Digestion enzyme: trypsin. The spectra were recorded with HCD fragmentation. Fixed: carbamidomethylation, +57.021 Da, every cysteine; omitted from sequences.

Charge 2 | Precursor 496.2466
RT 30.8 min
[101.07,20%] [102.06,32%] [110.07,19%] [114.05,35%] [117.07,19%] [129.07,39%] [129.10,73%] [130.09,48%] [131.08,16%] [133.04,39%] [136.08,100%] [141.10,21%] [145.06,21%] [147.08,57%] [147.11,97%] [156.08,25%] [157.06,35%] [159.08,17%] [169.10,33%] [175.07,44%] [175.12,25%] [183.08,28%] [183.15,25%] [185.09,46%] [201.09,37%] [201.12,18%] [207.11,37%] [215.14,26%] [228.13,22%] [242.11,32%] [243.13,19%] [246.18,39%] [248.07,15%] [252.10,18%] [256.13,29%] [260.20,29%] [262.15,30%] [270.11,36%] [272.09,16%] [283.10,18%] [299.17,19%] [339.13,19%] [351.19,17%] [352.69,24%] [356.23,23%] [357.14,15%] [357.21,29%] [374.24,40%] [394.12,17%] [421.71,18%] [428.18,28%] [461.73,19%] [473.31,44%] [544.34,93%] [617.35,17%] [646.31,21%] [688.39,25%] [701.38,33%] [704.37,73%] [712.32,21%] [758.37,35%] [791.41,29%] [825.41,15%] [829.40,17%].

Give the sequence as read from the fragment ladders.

Neutral mass 990.479 Da (precursor m/z 496.2466, 2+).

Beginning at water plus a proton (19.018), read the y ions from the C-terminus:
y1 147.11: +128.09 = K
y2 246.18: +99.07 = V
y3 374.24: +128.06 = Q
y4 473.31: +99.07 = V
y5 544.34: +71.03 = A
y6 704.37: +160.03 = C(+57.02)
y7 791.41: +87.04 = S
Spacing between the final y ion and MH+: 200.08 = a gap that fits A + E (order open)

b ladder as read from the N-terminus, with a proton (1.007) as the base:
b1 114.05: +113.04 = A with the terminal +42.01
b2 201.09: +87.04 = S

Peptide: [Acetyl]-ASSCAVQVK | calculated mass: 990.480 Da.

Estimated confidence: 99%
Marked peaks: y1 at 147.11, y2 at 246.18, y3 at 374.24, y4 at 473.31, y5 at 544.34, y6 at 704.37, y6++ at 352.69, y7 at 791.41, b1 at 114.05, b2 at 201.09, y1-H2O at 129.10, y1-NH3 at 130.09, y3-H2O at 356.23, y3-NH3 at 357.21, b2-H2O at 183.08, b3-H2O at 270.11, int AVQ at 299.17, immonium Q at 101.07, immonium C(cam) at 133.04